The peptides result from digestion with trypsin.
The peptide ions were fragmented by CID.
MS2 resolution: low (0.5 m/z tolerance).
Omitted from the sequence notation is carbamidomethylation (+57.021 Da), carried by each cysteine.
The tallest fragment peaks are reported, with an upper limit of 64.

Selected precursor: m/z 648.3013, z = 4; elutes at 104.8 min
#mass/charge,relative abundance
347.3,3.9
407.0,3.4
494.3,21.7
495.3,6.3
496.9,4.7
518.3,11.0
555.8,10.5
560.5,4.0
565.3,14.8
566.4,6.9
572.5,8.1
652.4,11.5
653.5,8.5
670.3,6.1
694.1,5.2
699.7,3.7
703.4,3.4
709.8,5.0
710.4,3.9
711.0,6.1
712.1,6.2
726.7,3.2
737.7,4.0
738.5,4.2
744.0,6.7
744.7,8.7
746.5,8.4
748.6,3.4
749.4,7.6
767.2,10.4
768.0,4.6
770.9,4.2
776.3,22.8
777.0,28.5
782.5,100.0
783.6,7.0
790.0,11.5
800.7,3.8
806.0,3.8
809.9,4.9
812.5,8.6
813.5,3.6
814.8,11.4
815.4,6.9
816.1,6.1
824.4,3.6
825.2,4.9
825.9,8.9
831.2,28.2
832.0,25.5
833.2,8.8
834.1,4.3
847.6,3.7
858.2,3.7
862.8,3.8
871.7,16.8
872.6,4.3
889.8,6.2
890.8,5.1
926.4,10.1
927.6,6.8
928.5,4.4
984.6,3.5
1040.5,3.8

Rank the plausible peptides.
VM(ox)DTCLILHADHELNCSAFATR [0.99]

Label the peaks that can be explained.
m/z 347.3: y3
m/z 494.3: y4
m/z 495.3: y4 iso1
m/z 518.3: b13 3+
m/z 555.8: b14 3+
m/z 565.3: y5
m/z 566.4: y5 iso1
m/z 652.4: y6
m/z 711.0: y12 2+
m/z 746.5: y13 2+
m/z 776.3: b13 2+ or y20-H2O 3+
m/z 782.5: y20 3+
m/z 812.5: y7
m/z 813.5: y7 iso1
m/z 814.8: y14 2+
m/z 831.2: y21 3+
m/z 871.7: y15 2+
m/z 926.4: y8
m/z 927.6: y8 iso1
m/z 984.6: y17 2+

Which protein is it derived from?
Citrate synthase (AZI85_04440, A0A150WIM8, Bdellovibrio bacteriovorus), residues 180 to 201; it is shared, with other genes numbering 3.

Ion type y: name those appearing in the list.
y3, y4, y5, y6, y7, y8, y12, y13, y14, y15, y17, y20 and y21.

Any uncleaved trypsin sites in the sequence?
Missed cleavages: none.

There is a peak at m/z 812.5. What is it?
The ion at m/z 812.5 is y7, corresponding to the last 7 residues (CSAFATR), charge 1+.